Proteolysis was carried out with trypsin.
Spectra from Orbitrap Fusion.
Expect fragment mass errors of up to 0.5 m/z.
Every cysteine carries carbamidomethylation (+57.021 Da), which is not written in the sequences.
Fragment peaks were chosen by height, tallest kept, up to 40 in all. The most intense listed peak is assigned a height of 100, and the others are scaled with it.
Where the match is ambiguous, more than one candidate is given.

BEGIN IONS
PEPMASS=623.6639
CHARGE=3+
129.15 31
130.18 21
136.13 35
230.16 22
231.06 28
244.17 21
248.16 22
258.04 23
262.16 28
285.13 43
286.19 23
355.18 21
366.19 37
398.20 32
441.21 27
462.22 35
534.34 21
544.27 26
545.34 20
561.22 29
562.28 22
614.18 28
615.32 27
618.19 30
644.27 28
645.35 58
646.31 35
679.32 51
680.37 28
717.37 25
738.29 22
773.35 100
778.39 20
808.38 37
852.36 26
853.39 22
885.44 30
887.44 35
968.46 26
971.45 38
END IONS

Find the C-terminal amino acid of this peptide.
R, arginine.

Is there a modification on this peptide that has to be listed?
No, nothing to report.

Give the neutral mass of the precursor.
1867.970 Da [(m/z − 1.00728) × 3].

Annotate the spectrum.
544.27	y4
645.35	y5 +T
773.35	y7 +GA
887.44	y8 +N
285.13	b2 +FH
398.20	b3 +I
561.22	b4 +Y
618.19	b5 +G
885.44	b8 +PVA
136.13	Y immonium

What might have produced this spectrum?
FHIYGPVAPNGATIQQR (confidence 0.99)

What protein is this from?
Beta-lactamase-like (Tery_1865, Q114F3), residues 96 to 112.

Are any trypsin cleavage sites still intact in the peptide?
No site was missed.

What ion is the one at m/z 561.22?
mz=561.22; ion=b4; description=the first 4 residues (FHIY), charge 1+

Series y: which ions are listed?
y4, y5, y7 and y8.